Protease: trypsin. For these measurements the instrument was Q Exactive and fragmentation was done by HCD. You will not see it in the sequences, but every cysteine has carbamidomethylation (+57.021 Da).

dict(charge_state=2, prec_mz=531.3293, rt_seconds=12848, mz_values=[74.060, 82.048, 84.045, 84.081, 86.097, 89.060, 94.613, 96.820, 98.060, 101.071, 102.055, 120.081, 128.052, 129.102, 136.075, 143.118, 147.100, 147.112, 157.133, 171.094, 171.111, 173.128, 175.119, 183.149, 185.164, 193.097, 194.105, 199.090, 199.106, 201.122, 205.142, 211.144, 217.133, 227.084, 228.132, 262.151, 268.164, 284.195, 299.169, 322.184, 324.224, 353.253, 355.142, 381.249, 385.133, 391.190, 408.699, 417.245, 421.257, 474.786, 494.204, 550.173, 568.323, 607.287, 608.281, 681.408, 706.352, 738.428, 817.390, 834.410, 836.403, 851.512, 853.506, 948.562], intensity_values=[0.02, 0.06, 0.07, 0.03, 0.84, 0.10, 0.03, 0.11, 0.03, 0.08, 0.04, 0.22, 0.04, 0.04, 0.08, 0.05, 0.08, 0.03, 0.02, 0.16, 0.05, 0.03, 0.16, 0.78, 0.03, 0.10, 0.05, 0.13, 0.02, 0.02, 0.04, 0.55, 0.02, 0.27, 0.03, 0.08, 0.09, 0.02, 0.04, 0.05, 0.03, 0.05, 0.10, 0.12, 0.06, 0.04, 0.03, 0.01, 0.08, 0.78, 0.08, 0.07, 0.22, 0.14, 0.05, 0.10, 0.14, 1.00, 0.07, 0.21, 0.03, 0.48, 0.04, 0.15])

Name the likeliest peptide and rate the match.
LPIGLFVFR
Probability correct: 99%

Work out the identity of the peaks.
86.10 imm L/I, 120.08 imm F, 143.12 internal IG-CO, 171.11 internal IG, 175.12 y1, 183.15 a2, 211.14 b2, 268.16 internal PIG, 284.20 internal IGL, 322.18 y2, 324.22 b3, 353.25 a4, 381.25 b4, 421.26 y3, 474.79 y8 2+, 568.32 y4, 681.41 y5, 738.43 y6, 851.51 y7, 948.56 y8

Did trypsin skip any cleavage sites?
The peptide contains none.

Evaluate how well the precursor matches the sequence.
By calculation the m/z is 531.3289, which means an error of +0.7 ppm.

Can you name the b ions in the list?
b2, b3 and b4.

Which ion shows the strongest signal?
m/z 738.428 is due to y6, that is, the last 6 residues (GLFVFR), charge 1+.